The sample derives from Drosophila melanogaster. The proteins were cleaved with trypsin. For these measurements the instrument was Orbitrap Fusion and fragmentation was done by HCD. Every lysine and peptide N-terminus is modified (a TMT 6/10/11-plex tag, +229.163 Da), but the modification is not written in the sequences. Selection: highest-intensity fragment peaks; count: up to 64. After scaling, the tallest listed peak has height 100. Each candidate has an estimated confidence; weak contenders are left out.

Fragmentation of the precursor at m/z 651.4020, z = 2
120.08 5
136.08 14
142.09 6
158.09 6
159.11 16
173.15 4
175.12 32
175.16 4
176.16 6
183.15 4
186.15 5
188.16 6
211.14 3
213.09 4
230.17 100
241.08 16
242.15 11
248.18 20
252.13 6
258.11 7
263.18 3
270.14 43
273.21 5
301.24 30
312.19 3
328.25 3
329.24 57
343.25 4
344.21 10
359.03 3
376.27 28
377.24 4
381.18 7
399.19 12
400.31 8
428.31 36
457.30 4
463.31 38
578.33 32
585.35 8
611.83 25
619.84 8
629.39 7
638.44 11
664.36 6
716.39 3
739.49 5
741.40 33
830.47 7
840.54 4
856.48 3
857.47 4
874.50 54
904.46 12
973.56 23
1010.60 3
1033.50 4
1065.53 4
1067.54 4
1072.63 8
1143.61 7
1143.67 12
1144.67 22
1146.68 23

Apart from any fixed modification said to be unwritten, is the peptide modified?
No modification to report.

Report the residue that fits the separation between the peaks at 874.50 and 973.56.
Observed difference: 99.06. Matching residue: valine (V). Residue mass: 99.07.

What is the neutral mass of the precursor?
The expression (m/z − 1.00728) × 2 evaluates to 1300.789 Da.

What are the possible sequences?
VVPITTTSVR (very strong)

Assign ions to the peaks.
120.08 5 unknown
136.08 14 unknown
142.09 6 unknown
158.09 6 y1-NH3
159.11 16 unknown
173.15 4 unknown
175.12 32 y1
175.16 4 unknown
176.16 6 unknown
183.15 4 unknown
186.15 5 unknown
188.16 6 unknown
211.14 3 unknown
213.09 4 unknown
230.17 100 intact tag
241.08 16 unknown
242.15 11 unknown
248.18 20 unknown
252.13 6 unknown
258.11 7 unknown
263.18 3 unknown
270.14 43 unknown
273.21 5 unknown
301.24 30 a1
312.19 3 int. PIT
328.25 3 unknown
329.24 57 b1
343.25 4 unknown
344.21 10 unknown
359.03 3 unknown
376.27 28 unknown
377.24 4 unknown
381.18 7 unknown
399.19 12 unknown
400.31 8 a2
428.31 36 b2
457.30 4 unknown
463.31 38 unknown
578.33 32 unknown
585.35 8 unknown
611.83 25 unknown
619.84 8 unknown
629.39 7 unknown
638.44 11 b4
664.36 6 y6
716.39 3 unknown
739.49 5 b5
741.40 33 unknown
830.47 7 unknown
840.54 4 b6
856.48 3 y8-H2O
857.47 4 y8-NH3
874.50 54 y8
904.46 12 unknown
973.56 23 y9
1010.60 3 b8-H2O
1033.50 4 unknown
1065.53 4 unknown
1067.54 4 unknown
1072.63 8 unknown
1143.61 7 unknown
1143.67 12 unknown
1144.67 22 unknown
1146.68 23 unknown

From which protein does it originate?
Protein sidekick (sdk, O97394), residues 1581 to 1590; number of other genes with the same peptide: 1.

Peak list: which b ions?
b1, b2, b4, b5 and b6.

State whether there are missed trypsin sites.
Missed sites: 0.